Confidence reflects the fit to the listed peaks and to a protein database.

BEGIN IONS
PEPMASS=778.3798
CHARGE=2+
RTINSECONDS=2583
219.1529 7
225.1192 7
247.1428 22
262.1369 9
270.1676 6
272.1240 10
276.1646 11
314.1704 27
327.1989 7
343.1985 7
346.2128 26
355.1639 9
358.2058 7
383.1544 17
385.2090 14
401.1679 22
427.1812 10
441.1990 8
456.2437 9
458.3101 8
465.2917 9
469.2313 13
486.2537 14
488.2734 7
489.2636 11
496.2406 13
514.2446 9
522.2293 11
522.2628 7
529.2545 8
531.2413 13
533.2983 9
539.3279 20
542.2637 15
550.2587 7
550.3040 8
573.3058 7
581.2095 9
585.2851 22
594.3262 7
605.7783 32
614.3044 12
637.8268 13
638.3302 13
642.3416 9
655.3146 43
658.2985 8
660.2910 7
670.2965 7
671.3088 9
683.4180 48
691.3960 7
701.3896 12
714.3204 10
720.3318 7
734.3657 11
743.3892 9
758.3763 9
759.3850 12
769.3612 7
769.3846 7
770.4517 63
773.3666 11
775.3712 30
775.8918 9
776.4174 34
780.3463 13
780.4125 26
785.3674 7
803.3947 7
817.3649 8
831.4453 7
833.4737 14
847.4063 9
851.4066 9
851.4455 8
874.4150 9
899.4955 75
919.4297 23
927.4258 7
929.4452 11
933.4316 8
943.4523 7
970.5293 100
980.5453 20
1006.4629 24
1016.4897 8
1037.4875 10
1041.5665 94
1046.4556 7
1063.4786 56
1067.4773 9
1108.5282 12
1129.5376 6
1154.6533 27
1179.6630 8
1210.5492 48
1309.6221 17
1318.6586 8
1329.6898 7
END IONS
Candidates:
#1 VFVFGSFTEHETR: confident, 99%
PTMs: none
Formula: C72H102N18O21
Matched intensity: 22%
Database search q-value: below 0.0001
Peak assignments: a2 = 219.15 | b2 = 247.14 | y2 = 276.16 | b3 = 346.21 | y4 = 542.26 | b5 = 550.30 | y10^2 = 605.78 | y11^2 = 655.31 | y5 = 671.31 | y12-NH3^2 = 720.33 | p-H2O^2 = 769.38 | y7 = 919.43 | y8 = 1006.46 | y9-NH3 = 1046.46 | y9 = 1063.48 | y10 = 1210.55 | y11 = 1309.62
Probably co-isolated: EAAELAAESPQGILR/2 at m/z 777.91, with b3 = 272.12 | b4 = 401.17 | y4 = 458.31 | b6 = 585.29 | y6 = 683.42 | y7 = 770.45 | b8 = 785.37 | y8 = 899.50 | y9 = 970.53 | y10 = 1041.57 | y11 = 1154.65

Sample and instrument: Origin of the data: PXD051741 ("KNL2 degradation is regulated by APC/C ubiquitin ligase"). Source organism: Arabidopsis thaliana. Sample conditions: extract: IgG bead affinity purification, in-gel tryptic digest. The digesting enzyme was trypsin. Spectrometer: maXis.